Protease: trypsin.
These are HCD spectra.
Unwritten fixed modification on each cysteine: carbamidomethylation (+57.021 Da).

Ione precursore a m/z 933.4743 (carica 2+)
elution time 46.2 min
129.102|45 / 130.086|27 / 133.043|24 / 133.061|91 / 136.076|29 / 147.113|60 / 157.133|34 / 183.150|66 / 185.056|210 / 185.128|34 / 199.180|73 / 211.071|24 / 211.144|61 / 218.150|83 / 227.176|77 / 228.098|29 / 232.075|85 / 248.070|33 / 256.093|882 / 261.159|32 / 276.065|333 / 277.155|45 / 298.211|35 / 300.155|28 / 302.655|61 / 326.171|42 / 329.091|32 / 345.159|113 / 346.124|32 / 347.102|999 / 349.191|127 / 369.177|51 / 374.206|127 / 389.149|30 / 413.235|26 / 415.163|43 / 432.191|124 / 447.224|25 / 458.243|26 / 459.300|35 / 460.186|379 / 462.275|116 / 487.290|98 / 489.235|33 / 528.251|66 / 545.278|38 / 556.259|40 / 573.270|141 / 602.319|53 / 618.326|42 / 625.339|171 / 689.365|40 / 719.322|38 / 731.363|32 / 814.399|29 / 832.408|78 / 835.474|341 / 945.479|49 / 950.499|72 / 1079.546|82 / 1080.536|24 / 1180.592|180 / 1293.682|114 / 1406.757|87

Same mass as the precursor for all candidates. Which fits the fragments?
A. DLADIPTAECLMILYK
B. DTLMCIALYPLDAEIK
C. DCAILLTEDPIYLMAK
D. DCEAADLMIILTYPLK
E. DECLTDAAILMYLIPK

The answer is DCAILLTEDPIYLMAK, option C.

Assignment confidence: 0.99
Fragment matches: 129.102 y1-18, 130.086 y1-17, 133.043 imm. C(cam), 136.076 imm. Y, 147.113 y1, 157.133 int(AI-28), 183.150 int(PI-28), 185.128 int(AI), 199.180 int(IL-28), 211.144 int(PI), 218.150 y2, 227.176 int(IL), 232.075 int(CA), 248.070 a2, 276.065 b2, 277.155 int(IY), 298.211 int(AIL), 326.171 int(DPI), 329.091 b3-18, 345.159 int(CAI), 346.124 int(TED), 347.102 b3, 349.191 y3, 374.206 int(PIY), 432.191 a4, 458.243 int(CAIL), 460.186 b4, 462.275 y4, 487.290 int(PIYL), 489.235 int(DPIY), 545.278 a5, 573.270 b5, 625.339 y5, 689.365 int(PIYLMA), 835.474 y7, 950.499 y8, 1079.546 y9, 1180.592 y10, 1293.682 y11, 1406.757 y12